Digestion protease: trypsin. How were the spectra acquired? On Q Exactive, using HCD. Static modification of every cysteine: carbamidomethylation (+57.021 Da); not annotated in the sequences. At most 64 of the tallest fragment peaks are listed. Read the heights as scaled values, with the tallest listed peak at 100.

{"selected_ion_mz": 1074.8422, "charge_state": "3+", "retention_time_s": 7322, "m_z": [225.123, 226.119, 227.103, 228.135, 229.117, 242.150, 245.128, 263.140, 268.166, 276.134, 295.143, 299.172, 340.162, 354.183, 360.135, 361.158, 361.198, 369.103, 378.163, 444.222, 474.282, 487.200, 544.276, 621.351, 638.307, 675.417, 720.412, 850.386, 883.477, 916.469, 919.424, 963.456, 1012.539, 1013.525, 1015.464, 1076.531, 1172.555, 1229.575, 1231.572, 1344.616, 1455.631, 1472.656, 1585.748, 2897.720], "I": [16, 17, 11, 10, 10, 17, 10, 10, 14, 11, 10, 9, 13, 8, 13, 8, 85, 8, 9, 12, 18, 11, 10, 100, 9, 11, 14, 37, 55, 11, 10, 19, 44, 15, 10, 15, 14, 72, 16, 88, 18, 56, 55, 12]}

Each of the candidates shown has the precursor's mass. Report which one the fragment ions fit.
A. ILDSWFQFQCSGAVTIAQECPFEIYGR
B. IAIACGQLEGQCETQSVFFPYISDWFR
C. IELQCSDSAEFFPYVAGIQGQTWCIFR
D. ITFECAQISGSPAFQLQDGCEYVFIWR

ITFECAQISGSPAFQLQDGCEYVFIWR, choice D. The b and y ions that match come to 0 for A, 1 for B, 0 for C and 13 for D.

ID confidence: confident
Interpreted peaks:
361.198 y2
474.282 y3
621.351 y4
720.412 y5
883.477 y6
1012.539 y7
1172.555 y8
1229.575 y9
1344.616 y10
1472.656 y11
1585.748 y12
850.386 b7
963.456 b8
1455.631 y11-17
242.150 int QI
263.140 int YV
276.134 int FQ
360.135 int CAQ
378.163 int TFE
444.222 int PAFQ